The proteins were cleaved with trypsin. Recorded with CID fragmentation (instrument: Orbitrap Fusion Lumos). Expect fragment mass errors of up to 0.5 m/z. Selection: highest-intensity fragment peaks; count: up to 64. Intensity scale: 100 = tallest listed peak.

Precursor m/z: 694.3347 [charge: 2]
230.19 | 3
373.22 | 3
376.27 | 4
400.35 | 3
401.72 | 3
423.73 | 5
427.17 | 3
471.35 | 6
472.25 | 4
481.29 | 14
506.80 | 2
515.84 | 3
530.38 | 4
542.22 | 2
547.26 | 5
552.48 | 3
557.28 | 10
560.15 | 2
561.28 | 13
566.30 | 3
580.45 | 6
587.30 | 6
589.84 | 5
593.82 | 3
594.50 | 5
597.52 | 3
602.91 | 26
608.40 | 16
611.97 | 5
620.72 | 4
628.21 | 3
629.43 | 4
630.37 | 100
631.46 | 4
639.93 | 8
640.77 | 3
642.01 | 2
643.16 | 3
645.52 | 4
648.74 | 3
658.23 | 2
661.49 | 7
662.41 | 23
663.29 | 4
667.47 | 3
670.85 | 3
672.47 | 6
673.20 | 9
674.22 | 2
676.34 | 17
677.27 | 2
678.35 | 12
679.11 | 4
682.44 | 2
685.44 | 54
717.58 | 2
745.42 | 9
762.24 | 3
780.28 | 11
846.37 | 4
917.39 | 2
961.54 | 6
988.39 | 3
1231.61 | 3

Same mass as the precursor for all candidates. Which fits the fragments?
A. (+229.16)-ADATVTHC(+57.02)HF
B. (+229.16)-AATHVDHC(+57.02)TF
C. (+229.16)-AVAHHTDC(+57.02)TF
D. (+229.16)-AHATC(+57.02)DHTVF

C

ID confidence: 99%
Peak assignments: 427.17 is y3, 542.22 is y4, 780.28 is y6, 917.39 is y7, 988.39 is y8, 400.35 is b2, 471.35 is b3, 608.40 is b4, 745.42 is b5, 961.54 is b7, 481.29 is b7^2, 561.28 is b8^2, 762.24 is y6-H2O, 602.91 is b9-H2O^2, 580.45 is a4, 685.44 is prec-H2O^2